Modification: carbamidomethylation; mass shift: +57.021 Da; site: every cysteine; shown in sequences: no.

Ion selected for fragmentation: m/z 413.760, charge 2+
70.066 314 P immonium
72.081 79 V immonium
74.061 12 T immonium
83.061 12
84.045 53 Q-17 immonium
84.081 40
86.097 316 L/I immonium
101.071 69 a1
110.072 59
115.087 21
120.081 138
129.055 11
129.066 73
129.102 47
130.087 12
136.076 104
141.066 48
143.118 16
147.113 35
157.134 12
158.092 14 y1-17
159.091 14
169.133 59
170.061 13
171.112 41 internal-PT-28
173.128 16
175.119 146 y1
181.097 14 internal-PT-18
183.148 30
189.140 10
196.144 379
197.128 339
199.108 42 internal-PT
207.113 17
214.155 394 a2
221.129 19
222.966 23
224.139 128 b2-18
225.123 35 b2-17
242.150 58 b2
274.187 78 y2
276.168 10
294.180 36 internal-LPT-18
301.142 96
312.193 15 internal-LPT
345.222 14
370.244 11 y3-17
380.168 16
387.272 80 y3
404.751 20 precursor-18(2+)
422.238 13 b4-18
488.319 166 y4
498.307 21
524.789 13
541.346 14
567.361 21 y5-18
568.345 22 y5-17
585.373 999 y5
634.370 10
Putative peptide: QLPTIVR - confident
Formula: C37H67N11O10
Theoretical neutral mass: 825.5072 Da
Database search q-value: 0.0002
Protein's organism: Verticillium dahliae
Peptide ends: one end was not made by the enzyme

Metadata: Species: Verticillium dahliae JR2. Mycelia grown 2 days in simulated xylem medium in light; GFP-trap pull-down; chloroform-methanol extraction; trypsin digestion with RapiGest; StageTip cleanup; LC-MS/MS on Q Exactive HF (HCD); MaxQuant/Perseus label-free analysis. Conditions of this sample: strain: JR2; material: mycelium; medium: simulated xylem medium; time: 2 days; extract: GFP pull-down eluate. Digestion: trypsin. Run on Q Exactive HF. Note that fragments of known charge are reported as if singly charged.